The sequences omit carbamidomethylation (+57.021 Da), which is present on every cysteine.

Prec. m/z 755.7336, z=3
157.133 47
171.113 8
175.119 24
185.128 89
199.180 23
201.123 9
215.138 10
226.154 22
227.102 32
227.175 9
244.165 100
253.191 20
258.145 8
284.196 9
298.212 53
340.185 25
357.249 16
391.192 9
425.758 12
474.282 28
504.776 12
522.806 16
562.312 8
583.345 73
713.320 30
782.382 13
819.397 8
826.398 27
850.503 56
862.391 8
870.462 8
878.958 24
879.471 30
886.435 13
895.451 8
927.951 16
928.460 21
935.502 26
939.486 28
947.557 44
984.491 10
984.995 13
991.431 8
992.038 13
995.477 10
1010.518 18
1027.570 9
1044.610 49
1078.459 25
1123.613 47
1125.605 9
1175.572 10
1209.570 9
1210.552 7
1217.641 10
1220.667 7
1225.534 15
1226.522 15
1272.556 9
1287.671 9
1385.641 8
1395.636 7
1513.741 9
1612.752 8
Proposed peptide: IAIITQREES(+79.97)PPPAVPEIPK, 0.70; something else, 0.30
Peak identities: 244.17 [y2] | 185.13 [b2] | 583.35 [y5] | 850.50 [y8] | 298.21 [b3] | 1044.61 [y10] | 157.13 [a2] | 1123.61 [b10-H3PO4] | 947.56 [y9] | 227.10 [internal-PE] | 474.28 [y9++] | 935.50 [y17-H3PO4++] | 340.19 [internal-PEI] | 878.96 [y16-H3PO4++] | 199.18 [internal-II-CO] | 226.15 [y2-H2O] | 928.46 [y16++ isotope] | 357.25 [y3] | 927.95 [y16++] | 522.81 [y10++] | 985.00 [y17++ isotope] | 425.76 [y8++] | 215.14 [internal-IT] | 984.49 [y17++] | 227.18 [internal-II] | 562.31 [b10-H3PO4++] | 171.11 [internal-AV] | 1220.67 [b11-H3PO4]

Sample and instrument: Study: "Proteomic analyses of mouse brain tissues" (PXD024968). Sample species: Mus musculus. Enzyme: trypsin. Fragmentation was carried out by HCD, with Q Exactive HF as the instrument.